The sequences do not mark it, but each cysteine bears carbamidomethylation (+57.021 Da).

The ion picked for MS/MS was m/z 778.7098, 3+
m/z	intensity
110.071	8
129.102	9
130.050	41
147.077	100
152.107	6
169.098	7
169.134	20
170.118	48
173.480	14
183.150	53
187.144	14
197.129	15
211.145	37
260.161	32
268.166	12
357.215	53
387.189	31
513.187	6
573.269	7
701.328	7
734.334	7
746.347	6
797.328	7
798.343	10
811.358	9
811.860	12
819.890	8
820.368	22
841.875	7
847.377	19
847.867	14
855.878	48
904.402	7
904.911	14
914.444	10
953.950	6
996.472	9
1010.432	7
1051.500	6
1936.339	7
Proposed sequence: DGK(hib)WQNVHFHCSGAPVAPLQ (90%)
Modifications: hydroxyisobutyrylation on K3 | Calculated monoisotopic mass: 2333.1011 Da | Precursor mass error: +2.8 ppm | Share of listed intensity explained: 71% | Cleavages seen: 10 of 19 | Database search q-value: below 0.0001 | Protein match: Calcium/calmodulin-dependent protein kinase type II subunit beta (Camk2b, P28652) | Location: 523-542 | Organism: Mus musculus
Assigned peaks:
m/z 110.071: imm. H
m/z 130.050: y1-NH3
m/z 147.077: y1
m/z 169.098: int(AP)
m/z 169.134: int(PV-CO)
m/z 183.150: int(PL-CO)
m/z 197.129: int(PV)
m/z 211.145: int(PL)
m/z 260.161: y2
m/z 268.166: int(APV)
m/z 357.215: y3
m/z 387.189: b3
m/z 573.269: b4
m/z 701.328: b5
m/z 798.343: b6-NH3
m/z 811.358: b13-H2O++
m/z 811.860: b13-H2O++ iso1
m/z 855.878: b14++
m/z 904.402: b15++
m/z 904.911: b15++ iso1
m/z 914.444: b7
m/z 1051.500: b8

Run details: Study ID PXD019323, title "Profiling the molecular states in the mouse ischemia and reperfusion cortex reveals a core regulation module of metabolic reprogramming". Sample: Mus musculus. Digestion: trypsin. Recorded with HCD fragmentation (instrument: Q Exactive Plus).